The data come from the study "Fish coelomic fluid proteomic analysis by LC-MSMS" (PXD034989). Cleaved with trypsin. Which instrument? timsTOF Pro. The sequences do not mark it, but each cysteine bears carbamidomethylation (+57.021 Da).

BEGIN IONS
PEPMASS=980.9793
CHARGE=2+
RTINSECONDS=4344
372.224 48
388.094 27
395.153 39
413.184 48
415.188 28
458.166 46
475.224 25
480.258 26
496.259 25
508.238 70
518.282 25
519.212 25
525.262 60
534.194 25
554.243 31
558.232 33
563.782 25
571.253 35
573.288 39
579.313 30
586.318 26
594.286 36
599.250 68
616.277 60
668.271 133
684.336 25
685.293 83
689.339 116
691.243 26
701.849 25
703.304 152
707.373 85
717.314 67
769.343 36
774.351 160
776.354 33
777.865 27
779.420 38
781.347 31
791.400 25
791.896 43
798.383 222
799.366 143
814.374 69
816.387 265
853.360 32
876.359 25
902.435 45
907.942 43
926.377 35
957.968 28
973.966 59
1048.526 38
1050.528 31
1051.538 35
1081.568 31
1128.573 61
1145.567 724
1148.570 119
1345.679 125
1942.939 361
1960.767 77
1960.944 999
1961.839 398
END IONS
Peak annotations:
m/z 372.22: y3
m/z 413.18: PPAM(+15.99) internal
m/z 573.29: y10^2
m/z 586.32: y5
m/z 599.25: b5-NH3
m/z 616.28: b5
m/z 685.29: b6-H2O
m/z 703.30: b6
m/z 798.38: b7-H2O
m/z 799.37: b7-NH3
m/z 816.39: b7
m/z 907.94: y16-H2O^2
m/z 1048.53: y9
m/z 1081.57: y10-CH4SO
m/z 1145.57: y10
m/z 1345.68: y12
m/z 1960.94: parent
Candidate peptides: {"QVDCLSLPPAM(+15.99)FVDPQK": "probable"}
Calculated mass: 1959.9434 Da | Matched intensity: 52% | Bonds covered: 6 of 16 | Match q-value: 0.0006 | Observed mass: 1959.944 Da | Order not shown by the fragments: Q1-L5, P9-F12, V13-D14, P15-K17